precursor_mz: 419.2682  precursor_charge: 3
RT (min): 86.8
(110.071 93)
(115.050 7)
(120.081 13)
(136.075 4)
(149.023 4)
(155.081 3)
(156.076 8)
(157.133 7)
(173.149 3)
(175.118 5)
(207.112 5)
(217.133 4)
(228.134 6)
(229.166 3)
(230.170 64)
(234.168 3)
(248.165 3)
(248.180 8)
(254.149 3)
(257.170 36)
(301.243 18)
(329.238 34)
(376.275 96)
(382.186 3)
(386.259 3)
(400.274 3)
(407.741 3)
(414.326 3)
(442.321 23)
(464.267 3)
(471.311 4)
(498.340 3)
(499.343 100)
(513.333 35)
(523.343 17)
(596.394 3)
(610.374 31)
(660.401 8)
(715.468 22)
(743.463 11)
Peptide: [TMT6plex]-VLGPFHK[TMT6plex] (confidence 0.99)
Molecular formula: C55[13C]8H100N12[15N]2O12 | Precursor error: -2.1 ppm | Backbone bonds with an ion: 6 of 6 | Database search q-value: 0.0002 | Taxon: Mus musculus | Observed mass: 1254.783 Da
Ion assignments:
ion	m/z
y1	376.28
y2	513.33
y2++	257.17
y3	660.40
y5++	407.74
b1	329.24
b2	442.32
b3	499.34
b4	596.39
b5	743.46
a1	301.24
a2	414.33
a5	715.47
int(GP)	155.08
int(PFH)	382.19
imm. H	110.07
imm. F	120.08
intact tag	230.17

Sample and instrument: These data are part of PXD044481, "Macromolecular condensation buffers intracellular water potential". Organism: Mus musculus. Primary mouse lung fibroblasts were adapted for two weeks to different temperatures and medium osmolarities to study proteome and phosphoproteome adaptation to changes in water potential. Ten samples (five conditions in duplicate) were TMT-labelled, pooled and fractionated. The sample: material: primary lung fibroblasts; tmt channels: control, hypoosmotic, hyperosmotic, low temperature, high temperature (duplicates) mixed in one run. Proteins were digested with trypsin. Spectra from Q Exactive, fragmentation method HCD.